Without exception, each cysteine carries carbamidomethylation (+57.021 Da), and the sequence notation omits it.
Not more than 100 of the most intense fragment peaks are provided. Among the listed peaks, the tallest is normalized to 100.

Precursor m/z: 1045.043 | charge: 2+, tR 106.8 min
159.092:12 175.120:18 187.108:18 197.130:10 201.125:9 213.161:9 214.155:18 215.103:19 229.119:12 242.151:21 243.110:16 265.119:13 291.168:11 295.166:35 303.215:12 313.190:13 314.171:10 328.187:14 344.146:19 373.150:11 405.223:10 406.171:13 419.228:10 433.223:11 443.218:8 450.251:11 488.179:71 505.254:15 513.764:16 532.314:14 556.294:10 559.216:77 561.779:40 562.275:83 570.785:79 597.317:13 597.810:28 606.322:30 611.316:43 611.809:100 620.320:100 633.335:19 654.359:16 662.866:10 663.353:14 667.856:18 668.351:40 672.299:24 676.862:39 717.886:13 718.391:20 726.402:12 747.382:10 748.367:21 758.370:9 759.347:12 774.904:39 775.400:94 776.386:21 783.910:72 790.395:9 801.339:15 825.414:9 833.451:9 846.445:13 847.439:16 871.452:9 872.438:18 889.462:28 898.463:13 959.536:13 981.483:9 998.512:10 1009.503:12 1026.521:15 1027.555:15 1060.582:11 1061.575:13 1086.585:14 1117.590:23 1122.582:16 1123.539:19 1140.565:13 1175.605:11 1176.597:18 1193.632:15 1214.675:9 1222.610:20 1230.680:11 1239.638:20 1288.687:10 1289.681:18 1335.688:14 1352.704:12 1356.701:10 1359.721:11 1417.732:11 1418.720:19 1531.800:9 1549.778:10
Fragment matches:
mz,ion
295.166,y2
242.151,b2
313.190,b3
450.251,b4
889.462,b7
1026.521,b8
513.764,b8²⁺
1140.565,b9
570.785,b9²⁺
1239.638,b10
620.320,b10²⁺
676.862,b11²⁺
726.402,b12²⁺
783.910,b13²⁺
833.451,b14²⁺
433.223,b4-NH3
758.370,b6-H2O
759.347,b6-NH3
871.452,b7-H2O
872.438,b7-NH3
1009.503,b8-NH3
505.254,b8-NH3²⁺
1123.539,b9-NH3
561.779,b9-H2O²⁺
562.275,b9-NH3²⁺
1222.610,b10-NH3
611.316,b10-H2O²⁺
611.809,b10-NH3²⁺
1335.688,b11-NH3
667.856,b11-H2O²⁺
668.351,b11-NH3²⁺
717.886,b12-NH3²⁺
1549.778,b13-NH3
774.904,b13-H2O²⁺
775.400,b13-NH3²⁺
214.155,a2
187.108,int VD-CO
201.125,int VE-CO
213.161,int VI
215.103,int VD
229.119,int VE
314.171,int VDV
328.187,int IVD
344.146,int DVE
443.218,int VDVE
718.391,b12-NH3²⁺ iso1
Match: QLAHYYLHNVIVDVEYL [high, 99%]
Cleavages seen: 12 of 16
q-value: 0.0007
Order not fixed by the main ion series: Q1-L2, Y5-L7, Y16-L17

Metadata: The sample originates from Bombyx mori. For digestion, trypsin was used. MS instrument: Orbitrap Exploris 480 | fragmentation: HCD.